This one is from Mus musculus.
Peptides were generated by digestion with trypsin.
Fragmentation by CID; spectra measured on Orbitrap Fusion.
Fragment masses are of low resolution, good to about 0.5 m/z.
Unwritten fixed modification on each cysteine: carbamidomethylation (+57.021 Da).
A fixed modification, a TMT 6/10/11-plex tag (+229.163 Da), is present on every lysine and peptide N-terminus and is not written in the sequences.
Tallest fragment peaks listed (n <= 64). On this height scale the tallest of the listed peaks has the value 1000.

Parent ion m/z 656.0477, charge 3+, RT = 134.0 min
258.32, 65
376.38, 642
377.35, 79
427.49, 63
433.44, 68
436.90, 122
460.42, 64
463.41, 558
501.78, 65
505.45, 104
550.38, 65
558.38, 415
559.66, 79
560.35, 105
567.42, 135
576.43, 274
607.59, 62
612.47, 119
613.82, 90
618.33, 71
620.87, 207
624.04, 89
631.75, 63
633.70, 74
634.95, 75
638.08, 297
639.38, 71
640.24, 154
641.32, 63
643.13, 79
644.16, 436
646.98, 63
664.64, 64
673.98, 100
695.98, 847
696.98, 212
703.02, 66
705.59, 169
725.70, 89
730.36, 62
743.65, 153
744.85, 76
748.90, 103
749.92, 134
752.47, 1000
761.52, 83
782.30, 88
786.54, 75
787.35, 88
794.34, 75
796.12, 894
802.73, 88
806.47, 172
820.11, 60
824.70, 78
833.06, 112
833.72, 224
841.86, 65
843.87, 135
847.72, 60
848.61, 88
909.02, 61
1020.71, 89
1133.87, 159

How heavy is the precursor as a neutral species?
1965.121 Da, the result of (m/z minus 1.00728) times 3.

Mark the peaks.
y1+: 376.38
y2+: 463.41
y3+: 576.43
y4+: 705.59
y5+: 833.72
b6+: 848.61
b8+: 1020.71
b9+: 1133.87
b9++: 567.42
b11++: 695.98
b12++: 752.47
y9-H2O++: 607.59
b12-H2O++: 743.65
b9-H2O++ or y3-H2O+: 558.38

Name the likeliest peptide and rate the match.
FTAGEIATIQELSK - firm, 99%